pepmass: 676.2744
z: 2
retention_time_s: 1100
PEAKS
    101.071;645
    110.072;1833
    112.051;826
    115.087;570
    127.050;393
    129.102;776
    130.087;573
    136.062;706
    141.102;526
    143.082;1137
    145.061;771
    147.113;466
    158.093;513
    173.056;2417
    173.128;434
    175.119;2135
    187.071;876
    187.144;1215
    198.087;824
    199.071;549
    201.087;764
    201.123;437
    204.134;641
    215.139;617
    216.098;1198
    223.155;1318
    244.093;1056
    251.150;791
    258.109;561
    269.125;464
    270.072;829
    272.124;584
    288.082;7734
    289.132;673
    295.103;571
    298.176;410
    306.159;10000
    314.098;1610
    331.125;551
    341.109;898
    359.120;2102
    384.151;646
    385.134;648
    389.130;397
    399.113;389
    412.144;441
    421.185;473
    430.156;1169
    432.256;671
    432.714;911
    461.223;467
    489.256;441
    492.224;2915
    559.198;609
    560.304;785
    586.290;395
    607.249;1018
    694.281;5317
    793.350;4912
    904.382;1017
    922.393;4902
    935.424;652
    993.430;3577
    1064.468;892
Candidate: DGDAAEVSDADMR
P(correct): 0.99
Calculated monoisotopic mass: 1350.5358 Da
Precursor mass error: -1.1 ppm
Matched intensity: 72%
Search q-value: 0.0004
Source protein: Peptidase S41 (A1356_13100, A0A291IPI7)
Neutral mass: 1350.534 Da
Order not shown by the fragments: D1-G2
Annotated peaks: [(175.119, "y1+"), (306.159, "y2+"), (421.185, "y3+"), (492.224, "y4+"), (607.249, "y5+"), (694.281, "y6+"), (793.350, "y7+"), (922.393, "y8+"), (993.430, "y9+"), (1064.468, "y10+"), (173.056, "b2+"), (288.082, "b3+"), (359.120, "b4+"), (430.156, "b5+"), (559.198, "b6+"), (158.093, "y1-NH3+"), (289.132, "y2-NH3+"), (904.382, "y8-H2O+"), (270.072, "b3-H2O+"), (341.109, "b4-H2O+"), (412.144, "b5-H2O+"), (145.061, "a2+"), (331.125, "a4+"), (115.087, "int(AA-CO)"), (143.082, "int(AA)"), (187.071, "int(DA)"), (201.087, "int(AE)"), (244.093, "int(GDA)"), (258.109, "int(DAA)"), (272.124, "int(AAE)"), (389.130, "int(SDAD)")]

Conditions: The specimen is from Methylomonas sp. Sample conditions: strain: DH-1; material: cells; medium: nitrate mineral salts medium with 20% methane. Digestion protease: trypsin. Spectra were recorded on Q Exactive Plus using HCD fragmentation.